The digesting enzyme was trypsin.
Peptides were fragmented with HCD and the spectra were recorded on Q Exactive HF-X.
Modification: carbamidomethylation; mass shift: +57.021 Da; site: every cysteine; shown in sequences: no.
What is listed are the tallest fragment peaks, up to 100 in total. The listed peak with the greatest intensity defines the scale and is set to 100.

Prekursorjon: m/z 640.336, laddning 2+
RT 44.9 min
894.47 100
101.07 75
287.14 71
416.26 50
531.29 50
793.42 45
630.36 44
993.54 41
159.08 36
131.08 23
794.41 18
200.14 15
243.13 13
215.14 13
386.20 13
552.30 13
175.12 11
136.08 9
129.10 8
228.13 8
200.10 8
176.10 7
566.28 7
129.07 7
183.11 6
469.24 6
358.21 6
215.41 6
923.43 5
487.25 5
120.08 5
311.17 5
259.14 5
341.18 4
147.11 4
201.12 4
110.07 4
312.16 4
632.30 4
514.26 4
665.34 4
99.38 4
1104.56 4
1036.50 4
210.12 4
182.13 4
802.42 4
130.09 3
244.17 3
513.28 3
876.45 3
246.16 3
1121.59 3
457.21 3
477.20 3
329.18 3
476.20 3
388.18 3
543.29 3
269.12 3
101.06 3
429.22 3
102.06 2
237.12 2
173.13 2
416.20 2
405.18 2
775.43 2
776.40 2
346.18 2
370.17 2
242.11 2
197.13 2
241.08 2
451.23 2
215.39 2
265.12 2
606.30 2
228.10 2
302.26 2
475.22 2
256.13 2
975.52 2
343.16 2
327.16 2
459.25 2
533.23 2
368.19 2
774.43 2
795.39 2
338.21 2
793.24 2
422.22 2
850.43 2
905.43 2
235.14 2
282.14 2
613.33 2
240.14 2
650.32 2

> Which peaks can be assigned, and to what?
y1 175.12 | y2 246.16 | y4 416.26 | y5 531.29 | y6 630.36 | y7 793.42 | y8 894.47 | y9 993.54 | y10 1121.59 | b2 159.08 | b3 287.14 | b4 386.20 | b5 487.25 | b6 650.32 | y5-NH3 514.26 | y6-NH3 613.33 | y7-NH3 776.40 | y8-H2O 876.45 | y10-H2O^2+ 552.30 | b3-H2O 269.12 | b4-H2O 368.19 | b5-H2O 469.24 | b6-H2O 632.30 | a2 131.08 | a3 259.14 | a4 358.21 | a5 459.25 | int. VT-CO 173.13 | int. VT-H2O 183.11 | int. AQ 200.10 | int. QV-CO 200.14 | int. VT 201.12 | int. QV 228.13 | int. TY-CO 237.12 | int. TY 265.12 | int. QVT-H2O 311.17 | int. QVT 329.18 | Imm-Q 101.07 | Imm-Y 136.08

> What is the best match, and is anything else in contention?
{"SAQVTYVN[Deamidated]GLAR": 0.99}

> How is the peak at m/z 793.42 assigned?
Peak m/z 793.42 -> y7: the last 7 residues (YVNGLAR), charge 1+.

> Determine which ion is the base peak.
m/z 894.47: y8, the last 8 residues (TYVNGLAR), charge 1+.

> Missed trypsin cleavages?
None present.